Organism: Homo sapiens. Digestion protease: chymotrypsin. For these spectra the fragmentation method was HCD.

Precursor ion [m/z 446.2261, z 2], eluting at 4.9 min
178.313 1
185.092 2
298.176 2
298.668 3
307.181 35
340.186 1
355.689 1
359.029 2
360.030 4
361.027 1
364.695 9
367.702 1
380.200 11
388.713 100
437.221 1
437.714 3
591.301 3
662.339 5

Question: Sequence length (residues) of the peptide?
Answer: 7 amino acid residues.

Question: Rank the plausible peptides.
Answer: {"DPANRRY": "high"}

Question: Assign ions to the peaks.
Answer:
  388.713 y6++
  380.200 y6-NH3++
  662.339 y5-NH3
  591.301 y4-NH3
  437.714 prec-NH3++
  185.092 a2
  437.221 prec-H2O++
  340.186 y5++
  355.689 b6++

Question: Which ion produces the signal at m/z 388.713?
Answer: At m/z 388.713 the ion is y6++, which denotes the last 6 residues (PANRRY), charge 2+.

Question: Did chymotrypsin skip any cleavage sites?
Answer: No, none.

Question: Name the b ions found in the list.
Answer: b6.

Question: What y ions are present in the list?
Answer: y5 and y6.